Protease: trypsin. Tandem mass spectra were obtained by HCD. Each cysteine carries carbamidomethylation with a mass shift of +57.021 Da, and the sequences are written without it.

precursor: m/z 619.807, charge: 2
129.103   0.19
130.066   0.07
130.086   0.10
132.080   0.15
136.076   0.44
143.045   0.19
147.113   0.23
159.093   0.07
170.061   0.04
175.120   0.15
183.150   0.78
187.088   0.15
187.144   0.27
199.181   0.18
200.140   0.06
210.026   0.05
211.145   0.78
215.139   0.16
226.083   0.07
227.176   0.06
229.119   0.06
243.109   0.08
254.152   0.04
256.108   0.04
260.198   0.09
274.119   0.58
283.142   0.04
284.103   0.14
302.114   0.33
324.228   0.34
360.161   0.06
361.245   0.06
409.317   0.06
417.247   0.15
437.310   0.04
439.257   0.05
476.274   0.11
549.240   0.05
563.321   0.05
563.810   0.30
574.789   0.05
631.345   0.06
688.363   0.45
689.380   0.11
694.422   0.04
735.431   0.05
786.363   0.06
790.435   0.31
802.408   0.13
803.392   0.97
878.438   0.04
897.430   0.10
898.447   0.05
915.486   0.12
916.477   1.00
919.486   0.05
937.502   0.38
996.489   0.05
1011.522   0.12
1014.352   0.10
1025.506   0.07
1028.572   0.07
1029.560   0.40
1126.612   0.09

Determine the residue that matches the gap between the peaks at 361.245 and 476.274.
Between the peaks lies a gap of 115.029, matching aspartate (D), for which the residue mass is 115.027.

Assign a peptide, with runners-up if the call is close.
DWFTNVDTIK
P(correct): 99%

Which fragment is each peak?
274.119 = a2 | 937.502 = y8 | 302.114 = b2 | 790.435 = y7 | 147.113 = y1 | 129.103 = y1-H2O | 284.103 = b2-H2O | 689.380 = y6 | 476.274 = y4 | 130.086 = y1-NH3 | 260.198 = y2 | 159.093 = Imm-W | 361.245 = y3 | 919.486 = y8-H2O
Probably co-isolated: LPIINGVDLER, 2+, precursor 619.86. Ions: 175.120 = y1 | 211.145 = b2 | 324.228 = b3 | 417.247 = y3 | 437.310 = b4 | 631.345 = y5 | 688.363 = y6 | 802.408 = y7 | 1028.572 = y9